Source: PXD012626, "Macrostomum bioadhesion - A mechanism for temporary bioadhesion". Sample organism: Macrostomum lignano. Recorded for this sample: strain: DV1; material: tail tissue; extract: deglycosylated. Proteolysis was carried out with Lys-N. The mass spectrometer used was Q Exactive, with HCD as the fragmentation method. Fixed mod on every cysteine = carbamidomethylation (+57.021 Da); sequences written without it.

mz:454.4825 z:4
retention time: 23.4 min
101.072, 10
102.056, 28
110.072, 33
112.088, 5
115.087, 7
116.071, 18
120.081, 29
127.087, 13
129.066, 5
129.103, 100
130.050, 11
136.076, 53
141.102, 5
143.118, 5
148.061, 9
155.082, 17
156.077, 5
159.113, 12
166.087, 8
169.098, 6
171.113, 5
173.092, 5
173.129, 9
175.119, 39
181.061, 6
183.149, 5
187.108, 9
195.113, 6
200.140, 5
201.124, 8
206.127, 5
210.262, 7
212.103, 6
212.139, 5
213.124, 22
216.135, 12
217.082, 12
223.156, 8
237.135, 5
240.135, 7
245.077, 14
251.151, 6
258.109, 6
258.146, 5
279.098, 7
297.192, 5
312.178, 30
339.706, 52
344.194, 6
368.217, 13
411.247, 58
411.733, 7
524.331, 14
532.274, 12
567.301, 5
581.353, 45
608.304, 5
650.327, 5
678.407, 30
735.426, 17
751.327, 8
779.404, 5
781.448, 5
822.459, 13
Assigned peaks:
175.119	y1 +R
312.178	y2 +H
411.247	y3 +V
206.127	y3^2+
524.331	y4 +I
581.353	y5 +G
678.407	y6 +P
339.706	y6^2+
735.426	y7 +G
368.217	y7^2+
822.459	y8 +S
411.733	y8^2+
201.124	b2 +IS
173.129	a2
127.087	internal-GP-CO
143.118	internal-GI-CO
155.082	internal-GP
171.113	internal-GI
212.103	internal-GPG
216.135	internal-SK
217.082	internal-ES
237.135	internal-VH
245.077	internal-DE
258.109	internal-QE
279.098	internal-YD
344.194	internal-SKQ
101.072	imm Q
102.056	imm E
110.072	imm H
112.088	imm R-NH3
136.076	imm Y
First choice: ISKQEYDESGPGIVHR (secure)
Modifications: none | Chemical formula: C78H123N23O27 | Mass error: +2.8 ppm | Share of listed intensity explained: 62% | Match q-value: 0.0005 | Measured neutral mass: 1813.901 Da | Cleavage: one end was not made by the enzyme | Stretches of unproven order: I1-S2, K3-E8